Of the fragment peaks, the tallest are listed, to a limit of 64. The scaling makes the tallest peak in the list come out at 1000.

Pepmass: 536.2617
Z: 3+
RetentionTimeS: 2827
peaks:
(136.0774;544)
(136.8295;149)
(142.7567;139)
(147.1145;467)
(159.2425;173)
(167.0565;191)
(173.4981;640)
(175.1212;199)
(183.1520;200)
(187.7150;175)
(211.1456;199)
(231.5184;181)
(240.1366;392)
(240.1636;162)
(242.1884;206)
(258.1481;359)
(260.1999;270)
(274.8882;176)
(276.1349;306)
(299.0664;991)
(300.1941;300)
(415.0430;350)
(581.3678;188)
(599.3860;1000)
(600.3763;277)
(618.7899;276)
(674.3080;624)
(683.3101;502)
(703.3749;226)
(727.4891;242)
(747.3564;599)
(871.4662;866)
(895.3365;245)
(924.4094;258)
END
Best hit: LKEC(+58.01)C(+58.01)EK(+58.01)PLLEK
Confidence in the match: 0.35
Measured neutral mass: 1605.763 Da
Matched peaks: y1 147.1145; b2 242.1884; y2-H2O 258.1481; y5^2+ 300.1941; y5-H2O 581.3678; y5 599.3860; y9^2+ 618.7899; y10-H2O^2+ 674.3080; y10^2+ 683.3101; y11^2+ 747.3564

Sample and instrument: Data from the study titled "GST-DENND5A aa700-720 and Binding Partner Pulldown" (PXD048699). Sample organism: Rattus norvegicus. The proteins were cleaved with trypsin. Instrument for these spectra: Orbitrap Fusion.